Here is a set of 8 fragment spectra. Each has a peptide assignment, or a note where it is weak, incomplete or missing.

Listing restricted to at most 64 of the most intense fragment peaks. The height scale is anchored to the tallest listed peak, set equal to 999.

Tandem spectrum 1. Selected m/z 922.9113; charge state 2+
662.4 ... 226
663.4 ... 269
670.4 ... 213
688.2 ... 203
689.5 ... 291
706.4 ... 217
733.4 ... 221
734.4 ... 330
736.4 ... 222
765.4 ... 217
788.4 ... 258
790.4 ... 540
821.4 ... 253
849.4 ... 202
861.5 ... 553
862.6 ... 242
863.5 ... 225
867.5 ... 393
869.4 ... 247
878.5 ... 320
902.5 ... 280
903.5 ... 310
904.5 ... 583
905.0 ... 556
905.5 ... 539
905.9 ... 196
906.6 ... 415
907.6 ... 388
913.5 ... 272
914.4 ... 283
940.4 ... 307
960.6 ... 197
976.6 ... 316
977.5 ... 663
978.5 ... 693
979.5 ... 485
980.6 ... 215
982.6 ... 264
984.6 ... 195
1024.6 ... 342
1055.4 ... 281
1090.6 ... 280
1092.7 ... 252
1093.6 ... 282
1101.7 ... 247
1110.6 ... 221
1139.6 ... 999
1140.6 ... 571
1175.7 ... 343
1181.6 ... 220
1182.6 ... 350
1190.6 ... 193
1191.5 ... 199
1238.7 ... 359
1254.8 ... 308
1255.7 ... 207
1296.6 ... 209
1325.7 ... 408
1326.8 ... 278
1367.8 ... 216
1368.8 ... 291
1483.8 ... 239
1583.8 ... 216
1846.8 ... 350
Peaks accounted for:
663.4 y12^2
688.2 b7-18
689.5 y6
706.4 b7
790.4 y7
821.4 b8
861.5 y8
862.6 y8 isotope
1024.6 y9
1055.4 b10
1139.6 y10
1140.6 y10 isotope
1238.7 y11
1325.7 y12
1326.8 y12 isotope
Putative IDs: {"SDDTTSVDYATWADVAK": "90%"}
Calculated mass: 1843.8112 Da; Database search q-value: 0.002; Source protein: Iron permease FTR1 (Blon_0196, B7GTA2)

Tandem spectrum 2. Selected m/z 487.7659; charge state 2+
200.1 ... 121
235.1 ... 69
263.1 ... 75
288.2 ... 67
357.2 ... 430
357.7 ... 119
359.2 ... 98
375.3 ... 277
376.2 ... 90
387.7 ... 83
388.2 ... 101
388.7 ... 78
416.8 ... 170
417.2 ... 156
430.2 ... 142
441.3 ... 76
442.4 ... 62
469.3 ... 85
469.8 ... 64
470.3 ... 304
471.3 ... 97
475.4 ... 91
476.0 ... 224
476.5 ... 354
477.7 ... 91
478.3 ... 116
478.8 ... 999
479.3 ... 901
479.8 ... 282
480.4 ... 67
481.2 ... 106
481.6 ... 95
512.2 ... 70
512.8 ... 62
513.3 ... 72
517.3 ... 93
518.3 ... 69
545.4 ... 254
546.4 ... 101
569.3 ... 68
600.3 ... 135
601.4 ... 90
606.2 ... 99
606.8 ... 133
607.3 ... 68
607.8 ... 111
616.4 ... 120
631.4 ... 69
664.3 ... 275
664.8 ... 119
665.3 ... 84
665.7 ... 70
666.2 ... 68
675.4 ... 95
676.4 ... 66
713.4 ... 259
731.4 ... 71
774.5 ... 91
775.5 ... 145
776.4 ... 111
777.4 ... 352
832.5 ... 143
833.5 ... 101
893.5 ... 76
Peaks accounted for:
288.2 y2
357.2 y3-18 or y7-18^2
359.2 b4
375.3 y3
376.2 y3 isotope
416.8 y8^2
430.2 b5
469.3 b6-18
470.3 y4-18
478.8 p-18^2
545.4 y5
546.4 y5 isotope
600.3 b7
616.4 y6
713.4 y7-18
731.4 y7
832.5 y8
Putative IDs: {"AATDAGISLR": "85%"}
Calculated mass: 973.5193 Da; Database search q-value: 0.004; Source protein: 4-hydroxy-3-methylbut-2-en-1-yl diphosphate synthase (flavodoxin) (ispG, Q8G7Y6)

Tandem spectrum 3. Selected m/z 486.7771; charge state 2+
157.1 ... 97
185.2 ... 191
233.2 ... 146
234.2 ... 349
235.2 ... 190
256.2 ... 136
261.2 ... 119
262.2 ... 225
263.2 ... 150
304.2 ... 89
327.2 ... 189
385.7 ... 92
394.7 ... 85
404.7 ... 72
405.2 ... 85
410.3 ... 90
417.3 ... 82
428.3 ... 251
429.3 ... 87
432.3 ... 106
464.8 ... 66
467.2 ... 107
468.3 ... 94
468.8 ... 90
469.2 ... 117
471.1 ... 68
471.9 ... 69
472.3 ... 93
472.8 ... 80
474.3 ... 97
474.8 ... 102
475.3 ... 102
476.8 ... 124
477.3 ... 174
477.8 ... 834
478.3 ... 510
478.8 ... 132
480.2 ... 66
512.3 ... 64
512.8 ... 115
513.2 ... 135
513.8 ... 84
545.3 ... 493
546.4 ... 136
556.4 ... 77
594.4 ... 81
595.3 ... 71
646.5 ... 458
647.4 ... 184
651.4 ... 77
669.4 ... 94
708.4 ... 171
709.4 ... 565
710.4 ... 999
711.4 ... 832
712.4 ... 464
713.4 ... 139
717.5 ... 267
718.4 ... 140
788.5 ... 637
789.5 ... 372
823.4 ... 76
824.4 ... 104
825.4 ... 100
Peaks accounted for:
157.1 a2 or y1-18
185.2 b2
256.2 b3
304.2 y2
327.2 b4
394.7 y8^2
410.3 b5-18
417.3 y3
428.3 b5
429.3 b5 isotope
467.2 b6-18
477.8 p-18^2
545.3 y5
546.4 y5 isotope
556.4 b7
646.5 y6
647.4 y6 isotope
651.4 b8-18
669.4 b8
717.5 y7
718.4 y7 isotope
788.5 y8
789.5 y8 isotope
Putative IDs: {"ALAATGALER": "95%"}
Calculated mass: 971.5400 Da; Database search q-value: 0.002; Source protein: Uncharacterized protein (Blon_1888, B7GTQ3)

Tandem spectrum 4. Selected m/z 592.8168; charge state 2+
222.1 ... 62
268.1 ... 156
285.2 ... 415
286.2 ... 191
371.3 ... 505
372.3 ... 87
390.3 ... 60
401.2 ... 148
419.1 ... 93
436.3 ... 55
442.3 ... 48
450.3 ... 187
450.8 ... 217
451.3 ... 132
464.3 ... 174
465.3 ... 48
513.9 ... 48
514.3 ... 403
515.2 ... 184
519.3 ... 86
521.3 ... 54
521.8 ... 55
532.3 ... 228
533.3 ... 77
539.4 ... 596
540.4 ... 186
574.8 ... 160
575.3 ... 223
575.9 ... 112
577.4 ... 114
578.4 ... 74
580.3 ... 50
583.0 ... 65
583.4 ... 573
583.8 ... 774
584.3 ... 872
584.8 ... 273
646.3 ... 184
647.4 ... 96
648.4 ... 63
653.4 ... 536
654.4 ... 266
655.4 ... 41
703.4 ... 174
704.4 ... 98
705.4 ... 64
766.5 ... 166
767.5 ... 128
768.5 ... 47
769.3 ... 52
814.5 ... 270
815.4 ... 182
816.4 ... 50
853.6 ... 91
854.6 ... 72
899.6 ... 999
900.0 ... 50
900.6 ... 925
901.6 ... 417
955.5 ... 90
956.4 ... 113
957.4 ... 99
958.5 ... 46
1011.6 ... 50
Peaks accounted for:
371.3 y3
372.3 y3 isotope
401.2 b4-18
419.1 b4
442.3 y4
514.3 b5-18
515.2 b5-18 isotope
532.3 b5
533.3 b5 isotope
539.4 y5
540.4 y5 isotope
583.8 p-18^2
646.3 b6
647.4 b6 isotope
653.4 y6
654.4 y6 isotope
766.5 y7
814.5 b8
815.4 b8 isotope
853.6 y8
Putative IDs: {"(ac)-TSTSINPAPVR": "99%"}
Calculated mass: 1183.6197 Da; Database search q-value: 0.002; Source protein: Binding-protein-dependent transport systems inner membrane component (Blon_2342, B7GNP4)

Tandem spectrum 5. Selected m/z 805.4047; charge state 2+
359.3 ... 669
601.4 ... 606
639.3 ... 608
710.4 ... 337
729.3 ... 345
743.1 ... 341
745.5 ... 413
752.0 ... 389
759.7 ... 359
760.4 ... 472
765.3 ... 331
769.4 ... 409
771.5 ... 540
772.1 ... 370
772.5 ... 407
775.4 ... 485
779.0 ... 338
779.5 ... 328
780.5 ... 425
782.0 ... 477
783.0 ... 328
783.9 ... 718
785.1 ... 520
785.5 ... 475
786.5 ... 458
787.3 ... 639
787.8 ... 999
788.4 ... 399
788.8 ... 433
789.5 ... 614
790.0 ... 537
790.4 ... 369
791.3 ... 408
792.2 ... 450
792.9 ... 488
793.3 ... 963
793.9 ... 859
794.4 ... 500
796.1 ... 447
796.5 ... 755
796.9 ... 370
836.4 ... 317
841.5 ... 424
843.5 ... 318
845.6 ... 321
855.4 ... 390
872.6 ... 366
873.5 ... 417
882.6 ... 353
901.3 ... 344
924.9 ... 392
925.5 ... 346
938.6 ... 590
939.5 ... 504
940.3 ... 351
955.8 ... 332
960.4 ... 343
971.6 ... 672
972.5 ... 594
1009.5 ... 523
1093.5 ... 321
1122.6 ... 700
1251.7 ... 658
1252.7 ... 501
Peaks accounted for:
359.3 y3
601.4 y5
639.3 b5
710.4 b6
785.5 y7
796.5 p-18^2
938.6 b8
971.6 y9
1009.5 b9
1122.6 b10
1251.7 b11
1252.7 b11 isotope
Putative IDs: {"(pyro)-QPMLWADIALESPR": "40%"}

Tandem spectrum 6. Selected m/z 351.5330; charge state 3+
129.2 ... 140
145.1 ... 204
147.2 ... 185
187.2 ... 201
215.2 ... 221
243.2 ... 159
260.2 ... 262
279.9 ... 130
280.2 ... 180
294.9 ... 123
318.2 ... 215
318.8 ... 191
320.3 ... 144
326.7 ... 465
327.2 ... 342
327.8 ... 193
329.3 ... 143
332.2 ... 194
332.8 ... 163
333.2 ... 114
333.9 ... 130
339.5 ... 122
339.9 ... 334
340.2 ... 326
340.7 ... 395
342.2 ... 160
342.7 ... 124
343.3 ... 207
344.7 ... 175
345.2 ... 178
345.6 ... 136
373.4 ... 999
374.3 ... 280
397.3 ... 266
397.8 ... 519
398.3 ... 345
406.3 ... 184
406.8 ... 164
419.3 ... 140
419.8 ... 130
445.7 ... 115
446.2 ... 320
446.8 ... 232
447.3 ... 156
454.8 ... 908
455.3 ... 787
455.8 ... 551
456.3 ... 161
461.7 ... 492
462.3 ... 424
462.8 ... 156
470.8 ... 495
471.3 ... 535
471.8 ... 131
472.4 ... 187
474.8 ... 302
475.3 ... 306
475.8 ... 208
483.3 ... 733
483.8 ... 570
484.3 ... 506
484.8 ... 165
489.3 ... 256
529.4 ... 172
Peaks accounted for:
145.1 b2
147.2 y1
260.2 y2
329.3 y6^2
340.7 b7^2
373.4 y3
374.3 y3 isotope
397.3 b8^2
454.8 y8^2
483.3 y9^2
529.4 y5
Putative IDs: {"SGNHQGVILK": "99%"}
Calculated mass: 1051.5774 Da; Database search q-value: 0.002; Source protein: RNA methyltransferase, TrmH family, group 3 (Blon_2473, B7GPD2)

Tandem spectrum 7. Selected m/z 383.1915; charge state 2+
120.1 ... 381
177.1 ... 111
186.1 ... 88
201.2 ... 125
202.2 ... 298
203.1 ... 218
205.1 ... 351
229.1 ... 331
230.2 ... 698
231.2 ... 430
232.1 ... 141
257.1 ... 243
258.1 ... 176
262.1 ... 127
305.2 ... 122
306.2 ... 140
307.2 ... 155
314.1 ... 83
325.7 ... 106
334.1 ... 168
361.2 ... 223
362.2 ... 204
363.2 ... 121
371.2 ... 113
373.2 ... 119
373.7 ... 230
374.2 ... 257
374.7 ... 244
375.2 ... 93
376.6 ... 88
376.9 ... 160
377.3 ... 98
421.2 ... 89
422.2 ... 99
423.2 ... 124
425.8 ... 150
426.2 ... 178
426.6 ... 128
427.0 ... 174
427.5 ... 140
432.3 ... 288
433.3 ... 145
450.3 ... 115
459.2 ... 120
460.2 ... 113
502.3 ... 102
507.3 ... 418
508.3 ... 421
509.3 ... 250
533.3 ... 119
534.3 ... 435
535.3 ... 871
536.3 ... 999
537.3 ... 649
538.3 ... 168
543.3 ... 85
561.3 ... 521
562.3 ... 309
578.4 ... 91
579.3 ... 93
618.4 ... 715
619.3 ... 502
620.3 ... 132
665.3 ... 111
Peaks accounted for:
177.1 a2
205.1 b2
262.1 y2
306.2 a3
334.1 b3
361.2 y3
374.2 p-18^2
432.3 y4
543.3 y5-18
561.3 y5
618.4 y6
Putative IDs: {"FGEAVDK": "95%"}
Calculated mass: 764.3705 Da; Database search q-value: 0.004; Source protein: Glutamyl-tRNA(Gln) amidotransferase subunit A (gatA, B7GTU6)

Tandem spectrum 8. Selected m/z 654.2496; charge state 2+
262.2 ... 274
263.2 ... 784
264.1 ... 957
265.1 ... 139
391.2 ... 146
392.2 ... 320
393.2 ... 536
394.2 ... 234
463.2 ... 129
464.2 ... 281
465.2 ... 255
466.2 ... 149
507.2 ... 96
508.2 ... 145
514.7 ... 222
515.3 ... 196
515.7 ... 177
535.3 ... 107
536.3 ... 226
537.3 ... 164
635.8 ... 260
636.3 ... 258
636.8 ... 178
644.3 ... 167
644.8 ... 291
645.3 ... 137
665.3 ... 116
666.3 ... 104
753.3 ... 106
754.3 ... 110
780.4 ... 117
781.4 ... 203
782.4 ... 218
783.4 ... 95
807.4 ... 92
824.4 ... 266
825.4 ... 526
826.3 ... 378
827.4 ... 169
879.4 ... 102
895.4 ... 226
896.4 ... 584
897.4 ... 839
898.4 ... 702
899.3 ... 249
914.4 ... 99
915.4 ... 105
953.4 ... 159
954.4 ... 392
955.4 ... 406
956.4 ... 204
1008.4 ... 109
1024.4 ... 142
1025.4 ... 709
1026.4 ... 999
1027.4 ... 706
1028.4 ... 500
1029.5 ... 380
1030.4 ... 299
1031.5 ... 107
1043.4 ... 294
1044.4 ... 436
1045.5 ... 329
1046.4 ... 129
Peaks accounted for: -
Putative IDs: unknown

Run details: The study's record names Bifidobacterium longum subsp. infantis and Bifidobacterium longum subsp. infantis ATCC 15697 = JCM 1222 = DSM 20088. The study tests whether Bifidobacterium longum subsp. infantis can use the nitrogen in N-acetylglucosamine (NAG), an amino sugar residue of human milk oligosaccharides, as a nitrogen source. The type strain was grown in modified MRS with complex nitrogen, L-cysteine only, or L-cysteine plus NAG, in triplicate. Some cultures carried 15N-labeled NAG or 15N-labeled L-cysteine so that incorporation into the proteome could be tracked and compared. Recorded for this sample: strain: ATCC 15697 (UMA 272); material: cells; medium: modified MRS with L-cysteine 0.03% and N-acetylglucosamine 2%; treatment: 15N-labeled N-acetylglucosamine; time: mid-exponential phase. The protein sample was treated with trypsin for digestion. Instrument used: Orbitrap Fusion. Fragment tolerance: 0.5 m/z.